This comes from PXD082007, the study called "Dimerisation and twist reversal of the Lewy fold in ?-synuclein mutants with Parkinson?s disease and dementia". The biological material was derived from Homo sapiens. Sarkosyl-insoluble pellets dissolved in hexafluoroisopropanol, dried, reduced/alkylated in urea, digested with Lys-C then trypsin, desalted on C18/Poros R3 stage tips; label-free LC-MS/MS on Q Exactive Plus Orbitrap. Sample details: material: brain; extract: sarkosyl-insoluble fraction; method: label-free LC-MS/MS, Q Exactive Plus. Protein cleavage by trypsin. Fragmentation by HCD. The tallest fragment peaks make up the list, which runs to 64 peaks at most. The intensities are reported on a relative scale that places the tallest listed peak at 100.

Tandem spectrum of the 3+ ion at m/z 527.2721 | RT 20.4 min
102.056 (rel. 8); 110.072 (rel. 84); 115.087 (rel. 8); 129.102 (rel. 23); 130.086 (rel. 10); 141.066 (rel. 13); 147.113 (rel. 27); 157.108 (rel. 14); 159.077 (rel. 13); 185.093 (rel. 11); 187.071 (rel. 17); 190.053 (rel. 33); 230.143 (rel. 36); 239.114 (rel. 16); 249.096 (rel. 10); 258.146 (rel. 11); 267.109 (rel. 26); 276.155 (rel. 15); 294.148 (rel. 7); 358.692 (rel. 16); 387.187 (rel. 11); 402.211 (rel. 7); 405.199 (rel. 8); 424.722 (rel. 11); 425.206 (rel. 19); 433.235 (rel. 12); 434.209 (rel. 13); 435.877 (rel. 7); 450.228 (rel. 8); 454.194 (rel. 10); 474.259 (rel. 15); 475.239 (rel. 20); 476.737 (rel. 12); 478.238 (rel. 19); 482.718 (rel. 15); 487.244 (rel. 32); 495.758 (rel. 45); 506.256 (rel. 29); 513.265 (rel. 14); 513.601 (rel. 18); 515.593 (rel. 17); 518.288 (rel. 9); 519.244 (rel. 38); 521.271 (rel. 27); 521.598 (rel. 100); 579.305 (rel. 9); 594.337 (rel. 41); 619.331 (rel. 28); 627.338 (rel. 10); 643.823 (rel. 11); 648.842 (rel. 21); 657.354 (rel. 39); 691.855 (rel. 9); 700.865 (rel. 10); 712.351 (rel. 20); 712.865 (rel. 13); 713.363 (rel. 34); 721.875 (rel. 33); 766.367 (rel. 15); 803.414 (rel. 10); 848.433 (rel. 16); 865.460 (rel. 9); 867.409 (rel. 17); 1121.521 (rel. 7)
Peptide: HEAQRLEQEARGR
Confidence: strong, 90%
Competing matches: none
Mods: none
Molecular formula: C63H106N26O22
Theoretical neutral mass: 1578.7975 Da
Error: -1.9 ppm
Matched intensity: 38%
Bonds covered: 4 of 12
Taxon: Homo sapiens
Residues the ladder does not order: A3-E7, Q8-E9, A10-R13
Matched peaks: 102.056 E immonium, 110.072 H immonium, 157.108 y1-H2O, 230.143 y4 2+, 239.114 a2, 249.096 b2-H2O, 267.109 b2, 358.692 y6 2+, 521.271 precursor-H2O 3+, 521.598 precursor-NH3 3+, 648.842 y11-NH3 2+, 657.354 y11 2+, 712.865 y12-H2O 2+, 713.363 y12-NH3 2+, 721.875 y12 2+, 1121.521 b9